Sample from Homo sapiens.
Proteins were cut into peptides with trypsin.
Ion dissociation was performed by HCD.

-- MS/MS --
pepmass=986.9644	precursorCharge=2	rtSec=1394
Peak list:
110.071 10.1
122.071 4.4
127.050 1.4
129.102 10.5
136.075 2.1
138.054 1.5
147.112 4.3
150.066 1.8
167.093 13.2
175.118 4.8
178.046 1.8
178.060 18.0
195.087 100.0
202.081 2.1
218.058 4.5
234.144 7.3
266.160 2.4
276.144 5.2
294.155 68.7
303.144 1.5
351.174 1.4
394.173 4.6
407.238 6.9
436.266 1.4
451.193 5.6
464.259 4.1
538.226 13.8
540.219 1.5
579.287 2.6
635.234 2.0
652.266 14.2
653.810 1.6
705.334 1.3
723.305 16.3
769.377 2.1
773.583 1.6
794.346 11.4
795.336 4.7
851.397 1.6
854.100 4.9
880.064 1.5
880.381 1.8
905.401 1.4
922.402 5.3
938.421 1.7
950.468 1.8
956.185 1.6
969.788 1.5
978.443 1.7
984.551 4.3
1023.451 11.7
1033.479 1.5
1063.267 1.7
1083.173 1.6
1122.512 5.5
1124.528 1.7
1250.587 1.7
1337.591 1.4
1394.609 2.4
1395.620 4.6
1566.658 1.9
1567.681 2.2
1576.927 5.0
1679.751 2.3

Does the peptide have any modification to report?
Yes, this peptide carries deamidation on N6 and carbamidomethylation on C18.

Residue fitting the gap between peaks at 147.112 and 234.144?
The separation is 87.032, consistent with serine (S) at residue mass 87.032.

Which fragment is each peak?
110.071 (imm(H)); 129.102 (y1-H2O); 147.112 (y1); 167.093 (a2); 195.087 (b2); 202.081 (internal NS); 218.058 (internal GC[+57.0215]); 234.144 (y2); 266.160 (a3); 276.144 (b3-H2O); 294.155 (b3); 394.173 (y3); 407.238 (b4); 436.266 (a5); 451.193 (y4); 464.259 (b5); 538.226 (y5); 579.287 (b6); 635.234 (y6-NH3); 652.266 (y6); 705.334 (b8-H2O); 723.305 (y7); 794.346 (y8); 851.397 (b9); 905.401 (b19-NH3²⁺); 922.402 (y9); 950.468 (b10); 978.443 (precursor-NH3²⁺); 1023.451 (y10); 1122.512 (y11); 1250.587 (y12); 1337.591 (y13); 1394.609 (y14); 1566.658 (y16); 1679.751 (y17)

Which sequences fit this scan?
#1 GHVLGN[+0.9840]GSQVTQAANSGC[+57.0215]SK (confidence 99%)

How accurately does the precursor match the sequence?
The theoretical m/z is 986.9607, which gives an error of +3.7 ppm.

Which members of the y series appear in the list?
y1, y2, y3, y4, y5, y6, y7, y8, y9, y10, y11, y12, y13, y14, y16 and y17.

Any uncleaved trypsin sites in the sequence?
It has none.

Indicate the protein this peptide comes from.
Leucine zipper protein 1 (LUZP1, Q86V48), residues 543 to 562.